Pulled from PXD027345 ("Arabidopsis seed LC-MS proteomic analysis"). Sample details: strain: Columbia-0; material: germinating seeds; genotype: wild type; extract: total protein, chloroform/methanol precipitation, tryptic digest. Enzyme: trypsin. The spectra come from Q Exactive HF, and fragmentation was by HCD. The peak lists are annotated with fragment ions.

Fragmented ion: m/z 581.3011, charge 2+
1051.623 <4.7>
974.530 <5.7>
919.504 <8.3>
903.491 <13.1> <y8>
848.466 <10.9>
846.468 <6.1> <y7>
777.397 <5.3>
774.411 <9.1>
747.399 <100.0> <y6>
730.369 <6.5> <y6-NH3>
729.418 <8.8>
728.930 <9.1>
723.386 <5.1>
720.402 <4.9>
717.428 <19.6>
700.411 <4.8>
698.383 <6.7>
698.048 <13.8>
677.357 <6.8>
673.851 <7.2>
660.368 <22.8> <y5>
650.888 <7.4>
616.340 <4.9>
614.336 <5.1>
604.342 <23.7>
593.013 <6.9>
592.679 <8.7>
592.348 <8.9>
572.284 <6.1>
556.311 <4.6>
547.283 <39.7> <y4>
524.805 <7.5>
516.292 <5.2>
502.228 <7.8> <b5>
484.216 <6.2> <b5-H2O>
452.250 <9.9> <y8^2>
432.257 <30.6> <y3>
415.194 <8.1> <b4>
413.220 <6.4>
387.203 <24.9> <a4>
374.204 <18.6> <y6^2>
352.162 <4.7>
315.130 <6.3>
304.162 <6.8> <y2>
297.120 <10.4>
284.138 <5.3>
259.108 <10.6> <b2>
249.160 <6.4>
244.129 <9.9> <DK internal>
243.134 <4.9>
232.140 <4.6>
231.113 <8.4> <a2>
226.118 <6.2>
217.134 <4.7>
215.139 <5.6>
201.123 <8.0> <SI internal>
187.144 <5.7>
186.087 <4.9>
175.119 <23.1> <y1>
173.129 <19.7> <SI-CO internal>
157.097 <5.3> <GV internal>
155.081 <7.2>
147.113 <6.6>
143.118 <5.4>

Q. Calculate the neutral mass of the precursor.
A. Taking the proton mass 1.00728 off the m/z and then multiplying by 2 gives 1160.588 Da.

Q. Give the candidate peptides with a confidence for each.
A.
* [Gln->pyro-Glu]-QFGVSIDKER [99%]

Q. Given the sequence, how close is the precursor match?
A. Calc. m/z 581.2986, error +4.4 ppm.